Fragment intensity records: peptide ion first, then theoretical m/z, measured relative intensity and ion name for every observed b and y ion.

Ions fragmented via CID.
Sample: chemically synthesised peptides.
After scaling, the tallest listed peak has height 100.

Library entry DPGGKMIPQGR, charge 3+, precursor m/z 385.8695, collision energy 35
175.119 , 41 (y1)
213.087 , 7 (b2)
228.116 , 1 (b5^2)
229.130 , 78 (y4^2)
232.140 , 4 (y2)
270.108 , 4 (b3)
285.672 , 3 (y5^2)
293.636 , 2 (b6^2)
327.130 , 4 (b4)
350.178 , 40 (b7^2)
351.192 , 24 (y6^2)
360.199 , 22 (y3)
398.705 , 6 (b8^2)
415.239 , 2 (y7^2)
443.750 , 6 (y8^2)
455.225 , 2 (b5)
457.252 , 100 (y4)
462.734 , 6 (b9^2)
472.261 , 45 (y9^2)
491.245 , 2 (b10^2)
520.787 , 4 (y10^2)
570.336 , 2 (y5)
586.265 , 14 (b6)
699.349 , 21 (b7)
701.376 , 1 (y6)

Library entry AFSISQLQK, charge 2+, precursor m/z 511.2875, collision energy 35
147.113 , 2 (y1)
219.113 , 28 (b2)
275.171 , 6 (y2)
302.177 , 1 (y5^2)
306.145 , 14 (b3)
388.255 , 7 (y3)
402.235 , 16 (y7^2)
419.229 , 11 (b4)
475.769 , 5 (y8^2)
506.261 , 1 (b5)
516.314 , 1 (y4)
603.346 , 62 (y5)
634.320 , 3 (b6)
716.430 , 20 (y6)
747.404 , 7 (b7)
803.462 , 100 (y7)
875.462 , 19 (b8)
950.531 , 1 (y8)

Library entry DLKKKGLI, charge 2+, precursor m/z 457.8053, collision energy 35
132.102 , 1 (y1)
215.655 , 1 (y4^2)
229.118 , 7 (b2)
243.158 , 1 (b4^2)
245.186 , 3 (y2)
279.702 , 1 (y5^2)
302.207 , 1 (y3)
307.205 , 2 (b5^2)
335.716 , 28 (b6^2)
343.750 , 100 (y6^2)
357.213 , 2 (b3)
392.258 , 52 (b7^2)
430.302 , 21 (y4)
485.308 , 4 (b4)
558.397 , 70 (y5)
613.403 , 8 (b5)
670.425 , 3 (b6)
686.492 , 56 (y6)
783.509 , 8 (b7)
799.576 , 1 (y7)

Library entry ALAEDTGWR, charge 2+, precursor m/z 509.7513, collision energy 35
175.119 , 3 (y1)
185.128 , 22 (b2)
256.166 , 10 (b3)
260.137 , 1 (y4^2)
361.198 , 4 (y2)
382.172 , 1 (y6^2)
385.208 , 11 (b4)
417.691 , 20 (y7^2)
418.220 , 15 (y3)
474.233 , 5 (y8^2)
500.235 , 45 (b5)
519.267 , 11 (y4)
601.283 , 6 (b6)
634.294 , 29 (y5)
658.304 , 3 (b7)
763.337 , 29 (y6)
834.374 , 100 (y7)
844.384 , 5 (b8)
947.458 , 1 (y8)

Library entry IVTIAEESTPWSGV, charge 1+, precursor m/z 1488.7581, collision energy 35
545.272 , 33 (y5)
627.371 , 2 (b6)
646.320 , 27 (y6)
733.352 , 29 (y7)
756.414 , 53 (b7)
843.446 , 15 (b8)
862.394 , 24 (y8)
944.494 , 87 (b9)
991.437 , 17 (y9)
1041.546 , 2 (b10)
1062.474 , 37 (y10)
1175.558 , 16 (y11)
1227.626 , 48 (b11)
1276.606 , 37 (y12)
1314.658 , 100 (b12)
1371.679 , 21 (b13)

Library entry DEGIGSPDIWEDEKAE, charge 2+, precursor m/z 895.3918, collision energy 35
302.098 , 16 (b3)
347.193 , 9 (y3)
415.182 , 15 (b4)
472.204 , 4 (b5)
476.235 , 10 (y4)
510.238 , 1 (y8^2)
559.236 , 14 (b6)
591.262 , 21 (y5)
616.278 , 4 (y10^2)
656.289 , 2 (b7)
659.794 , 2 (y11^2)
688.304 , 17 (y12^2)
720.305 , 32 (y6)
744.846 , 15 (y13^2)
771.316 , 5 (b8)
773.357 , 53 (y14^2)
821.865 , 25 (b15^2)
837.878 , 6 (y15^2)
884.400 , 16 (b9)
906.384 , 54 (y7)
1019.468 , 13 (y8)
1070.479 , 19 (b10)
1134.495 , 3 (y9)
1199.521 , 16 (b11)
1231.548 , 100 (y10)
1314.548 , 9 (b12)
1318.580 , 24 (y11)
1375.601 , 93 (y12)
1443.591 , 14 (b13)
1488.685 , 1 (y13)
1545.707 , 2 (y14)
1571.686 , 5 (b14)
1642.723 , 1 (b15)

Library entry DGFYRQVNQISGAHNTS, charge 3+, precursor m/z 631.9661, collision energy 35
207.098 , 1 (y2)
265.122 , 1 (y5^2)
320.124 , 5 (b3)
320.148 , 5 (b5^2)
321.140 , 1 (y3)
337.149 , 3 (y7^2)
384.177 , 1 (b6^2)
393.691 , 3 (y8^2)
433.711 , 4 (b7^2)
457.720 , 2 (y9^2)
458.199 , 4 (y4)
483.187 , 2 (b4)
490.733 , 8 (b8^2)
514.741 , 5 (y10^2)
529.237 , 5 (y5)
554.762 , 72 (b9^2)
564.276 , 4 (y11^2)
586.258 , 26 (y6)
611.304 , 100 (b10^2)
639.289 , 1 (b5)
654.820 , 41 (b11^2)
673.290 , 82 (y7)
683.331 , 3 (b12^2)
706.355 , 7 (y13^2)
718.849 , 4 (b13^2)
767.347 , 4 (b6)
786.374 , 18 (y8)
787.887 , 21 (y14^2)
844.400 , 6 (b15^2)
861.421 , 3 (y15^2)
866.416 , 9 (b7)
894.924 , 23 (b16^2)
914.433 , 3 (y9)
980.458 , 5 (b8)
1028.476 , 4 (y10)
1108.517 , 7 (b9)
1127.544 , 1 (y11)
1221.601 , 2 (b10)
1255.603 , 1 (y12)
1308.633 , 1 (b11)
1365.655 , 1 (b12)

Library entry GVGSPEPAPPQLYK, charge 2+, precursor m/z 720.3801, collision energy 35
214.119 , 1 (b3)
301.151 , 9 (b4)
310.176 , 3 (y2)
398.203 , 1 (b5)
408.734 , 1 (y7^2)
423.260 , 3 (y3)
457.261 , 21 (y8^2)
521.782 , 1 (y9^2)
527.246 , 14 (b6)
551.319 , 1 (y4)
570.308 , 90 (y10^2)
613.824 , 10 (y11^2)
624.299 , 1 (b7)
642.335 , 14 (y12^2)
648.372 , 3 (y5)
691.869 , 1 (y13^2)
695.336 , 19 (b8)
745.424 , 47 (y6)
792.389 , 1 (b9)
816.461 , 3 (y7)
889.441 , 1 (b10)
913.514 , 100 (y8)
1017.500 , 3 (b11)
1042.557 , 6 (y9)
1130.584 , 6 (b12)
1139.609 , 64 (y10)
1226.642 , 1 (y11)
1283.663 , 3 (y12)
1293.647 , 7 (b13)

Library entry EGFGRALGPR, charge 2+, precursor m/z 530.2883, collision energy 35
175.119 , 3 (y1)
187.071 , 1 (b2)
257.161 , 1 (y5^2)
272.172 , 2 (y2)
274.135 , 1 (b5^2)
309.653 , 1 (b6^2)
329.193 , 12 (y3)
334.140 , 1 (b3)
335.211 , 1 (y6^2)
363.722 , 1 (y7^2)
366.195 , 1 (b7^2)
391.161 , 1 (b4)
394.706 , 1 (b8^2)
437.256 , 1 (y8^2)
442.277 , 9 (y4)
443.233 , 2 (b9^2)
465.767 , 100 (y9^2)
513.314 , 20 (y5)
547.262 , 3 (b5)
618.299 , 2 (b6)
669.415 , 1 (y6)
726.437 , 1 (y7)
731.383 , 6 (b7)
788.405 , 5 (b8)
885.458 , 4 (b9)
930.527 , 1 (y9)

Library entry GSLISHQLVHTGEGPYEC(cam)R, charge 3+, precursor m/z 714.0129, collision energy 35
232.600 , 1 (y3^2)
258.145 , 6 (b3)
298.164 , 1 (b6^2)
314.131 , 1 (y4^2)
335.150 , 20 (y2)
362.658 , 5 (y5^2)
371.229 , 5 (b4)
391.169 , 3 (y6^2)
418.735 , 1 (b8^2)
455.690 , 4 (y7^2)
458.261 , 2 (b5)
464.192 , 7 (y3)
484.201 , 2 (y8^2)
534.724 , 6 (y9^2)
536.799 , 28 (b10^2)
587.322 , 21 (b11^2)
595.320 , 7 (b6)
603.254 , 34 (y10^2)
615.833 , 18 (b12^2)
627.255 , 4 (y4)
652.788 , 8 (y11^2)
680.354 , 46 (b13^2)
709.330 , 1 (y12^2)
723.378 , 6 (b7)
724.308 , 20 (y5)
757.392 , 1 (b15^2)
773.359 , 13 (y13^2)
781.330 , 49 (y6)
836.462 , 15 (b8)
838.923 , 1 (b16^2)
841.889 , 33 (y14^2)
885.405 , 100 (y15^2)
903.444 , 35 (b17^2)
910.372 , 15 (y7)
935.531 , 43 (b9)
941.947 , 36 (y16^2)
967.394 , 44 (y8)
983.460 , 5 (b18^2)
998.489 , 5 (y17^2)
1068.442 , 46 (y9)
1072.590 , 10 (b10)
1205.500 , 9 (y10)
1230.659 , 1 (b12)
1304.569 , 1 (y11)
1359.702 , 1 (b13)
1416.723 , 1 (b14)
1417.653 , 3 (y12)

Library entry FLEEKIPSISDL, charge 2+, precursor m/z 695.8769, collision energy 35
247.129 , 3 (y2)
261.160 , 11 (b2)
334.161 , 10 (y3)
380.716 , 1 (b6^2)
390.202 , 4 (b3)
429.242 , 1 (b7^2)
447.245 , 3 (y4)
472.758 , 1 (b8^2)
501.279 , 2 (y9^2)
519.245 , 6 (b4)
529.300 , 3 (b9^2)
534.277 , 4 (y5)
565.801 , 4 (y10^2)
572.816 , 4 (b10^2)
622.343 , 6 (y11^2)
630.330 , 46 (b11^2)
631.330 , 100 (y6)
647.340 , 15 (b5)
744.414 , 10 (y7)
760.424 , 80 (b6)
857.477 , 6 (b7)
872.509 , 9 (y8)
944.509 , 4 (b8)
1001.551 , 11 (y9)
1057.593 , 33 (b9)
1130.594 , 23 (y10)
1144.625 , 8 (b10)
1243.678 , 1 (y11)
1259.652 , 2 (b11)